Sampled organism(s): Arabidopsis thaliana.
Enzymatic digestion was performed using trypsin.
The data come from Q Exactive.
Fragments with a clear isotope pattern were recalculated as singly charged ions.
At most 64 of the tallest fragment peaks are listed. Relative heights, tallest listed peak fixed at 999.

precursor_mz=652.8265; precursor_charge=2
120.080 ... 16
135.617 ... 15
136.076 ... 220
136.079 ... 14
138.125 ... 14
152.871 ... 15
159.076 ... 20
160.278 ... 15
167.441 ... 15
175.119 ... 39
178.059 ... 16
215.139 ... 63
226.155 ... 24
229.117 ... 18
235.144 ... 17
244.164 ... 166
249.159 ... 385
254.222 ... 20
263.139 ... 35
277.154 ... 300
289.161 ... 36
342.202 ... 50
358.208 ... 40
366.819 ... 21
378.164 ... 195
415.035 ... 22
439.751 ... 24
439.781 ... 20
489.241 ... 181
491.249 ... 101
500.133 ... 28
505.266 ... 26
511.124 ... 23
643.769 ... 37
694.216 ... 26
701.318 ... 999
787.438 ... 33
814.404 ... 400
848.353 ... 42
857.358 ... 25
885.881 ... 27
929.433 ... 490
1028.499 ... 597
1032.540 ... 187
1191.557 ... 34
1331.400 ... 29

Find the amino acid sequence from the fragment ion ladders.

The 2+ precursor at m/z 652.8265 corresponds to a neutral mass of 1303.638 Da.

y ladder (C-terminus first), start = water + proton (19.018):
y1 175.119: +156.101 = R
y2 289.161: +114.042 = N
y4 489.241: +200.080 = tentatively A + E, or C + P, order unknown
y6 701.318: +212.077 = tentatively D + P, order unknown
y7 814.404: +113.086 = L/I
y8 929.433: +115.029 = D
y9 1028.499: +99.066 = V
y10 1191.557: +163.058 = Y
Intact peptide (MH+) less the final y ion: 113.09 = L/I

Series: b; read from: N-terminus; start: a proton (1.007):
b2 277.154: +276.147 = tentatively L/I + Y, order unknown
b4 491.249: +214.095 = tentatively D + V, order unknown

Together the steps give LYVDL<gap 212.077><gap 200.080>NR, with each open stretch written as its mass. Any L could be I.

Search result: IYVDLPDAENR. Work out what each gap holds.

212.077: PD, 212.080 by calculation
200.080: AE, 200.080 by calculation
The peptide's calculated mass is 1303.641 Da.

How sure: 99%
Fragment matches: y1 = 175.119; y2 = 289.161; y4 = 489.241; y6 = 701.318; y7 = 814.404; y8 = 929.433; y9 = 1028.499; y10 = 1191.557; b2 = 277.154; b4 = 491.249; b3-H2O = 358.208; a2 = 249.159; internal DL = 229.117; internal YV-CO = 235.144; internal YV = 263.139; internal YVD = 378.164; imm Y = 136.076